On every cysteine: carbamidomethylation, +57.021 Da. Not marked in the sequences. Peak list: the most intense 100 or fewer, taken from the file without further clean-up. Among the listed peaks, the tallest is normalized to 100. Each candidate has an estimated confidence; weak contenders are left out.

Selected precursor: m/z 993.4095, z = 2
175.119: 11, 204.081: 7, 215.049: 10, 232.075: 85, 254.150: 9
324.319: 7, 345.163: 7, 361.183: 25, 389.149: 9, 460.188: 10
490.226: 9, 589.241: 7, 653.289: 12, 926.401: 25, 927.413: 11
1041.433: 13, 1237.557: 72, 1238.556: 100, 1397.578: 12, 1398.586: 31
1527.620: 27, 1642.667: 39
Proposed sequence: ACIDECPVDCIYEGER
Match confidence: 0.99
Modifications: only the fixed ones
Theoretical neutral mass: 1984.7965 Da
Error: +4.0 ppm
Cleavages seen: 11 of 15
Neutral mass: 1984.804 Da
Residues the ladder does not order: A1-C2, P7-V8, C10-I11, G14-E15
Fragment ions: 175.119 [y(1)] | 204.081 [a(2)] | 232.075 [b(2)] | 345.163 [b(3)] | 361.183 [y(3)] | 389.149 [internal CID] | 460.188 [b(4)] | 490.226 [y(4)] | 653.289 [y(5)] | 926.401 [y(7)] | 1041.433 [y(8)] | 1237.557 [y(10)] | 1238.556 [y(10) 13C] | 1397.578 [y(11)]

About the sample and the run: This one is from Microbacterium sp. Sample details: strain: HG3. The sample was digested using trypsin. Instrument for these spectra: Q Exactive HF.